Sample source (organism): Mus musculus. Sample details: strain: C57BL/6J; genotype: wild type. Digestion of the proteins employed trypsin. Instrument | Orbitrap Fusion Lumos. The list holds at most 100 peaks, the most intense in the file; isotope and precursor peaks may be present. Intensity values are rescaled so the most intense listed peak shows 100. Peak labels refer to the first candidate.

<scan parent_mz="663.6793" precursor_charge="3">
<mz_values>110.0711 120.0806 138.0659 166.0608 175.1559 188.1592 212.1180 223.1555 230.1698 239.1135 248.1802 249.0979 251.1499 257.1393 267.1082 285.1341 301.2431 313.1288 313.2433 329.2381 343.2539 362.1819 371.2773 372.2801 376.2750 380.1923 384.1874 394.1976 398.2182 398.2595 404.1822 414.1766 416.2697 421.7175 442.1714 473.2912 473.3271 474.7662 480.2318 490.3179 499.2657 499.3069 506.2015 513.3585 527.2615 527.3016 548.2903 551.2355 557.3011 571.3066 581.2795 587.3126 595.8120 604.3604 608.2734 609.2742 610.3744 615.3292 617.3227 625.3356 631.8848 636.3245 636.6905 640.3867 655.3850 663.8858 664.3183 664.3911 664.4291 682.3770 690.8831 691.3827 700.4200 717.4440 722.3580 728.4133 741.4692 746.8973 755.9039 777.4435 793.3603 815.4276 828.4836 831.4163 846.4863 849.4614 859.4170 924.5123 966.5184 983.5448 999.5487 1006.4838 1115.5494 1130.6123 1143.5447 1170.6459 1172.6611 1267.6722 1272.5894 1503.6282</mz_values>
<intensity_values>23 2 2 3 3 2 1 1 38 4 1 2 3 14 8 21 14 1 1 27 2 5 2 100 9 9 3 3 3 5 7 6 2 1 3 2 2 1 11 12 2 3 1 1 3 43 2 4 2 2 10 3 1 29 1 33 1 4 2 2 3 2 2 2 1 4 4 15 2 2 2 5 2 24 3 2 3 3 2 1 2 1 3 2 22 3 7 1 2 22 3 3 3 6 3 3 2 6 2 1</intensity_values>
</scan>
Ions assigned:
230.1698,intact tag
609.2742,b3
604.3604,y3
329.2381,b1
717.4440,y4
110.0711,immonium H
983.5448,y6
846.4863,y5
285.1341,HF internal
257.1393,HF-CO internal
301.2431,a1
490.3179,y2
480.2318,b2
581.2795,a3
376.2750,y1
380.1923,EIH internal
267.1082,HE internal
859.4170,b5
1267.6722,y8
1130.6123,y7
414.1766,FHE internal
362.1819,EIH-H2O internal
239.1135,HE-CO internal
551.2355,HFHE internal
1115.5494,a7
722.3580,b4
251.1499,IH internal
527.2615,EIHF internal
398.2182,IHF internal
828.4836,y5-H2O
1143.5447,b7
1006.4838,b6
700.4200,y4-NH3
249.0979,HE-H2O internal
1272.5894,b8
120.0806,immonium F
473.2912,y2-NH3
625.3356,y8-H2O(2+)
831.4163,a5
966.5184,y6-NH3
690.8831,y9(2+)
557.3011,y7-NH3(2+)
223.1555,IH-CO internal
Matches:
- [+229.1629]-VC[+47.9847]EIHFHEINNK[+229.1629] | 0.90
Precursor mass error: -1.5 ppm; Bonds covered: 11 of 11; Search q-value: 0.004; Residues the ladder does not order: none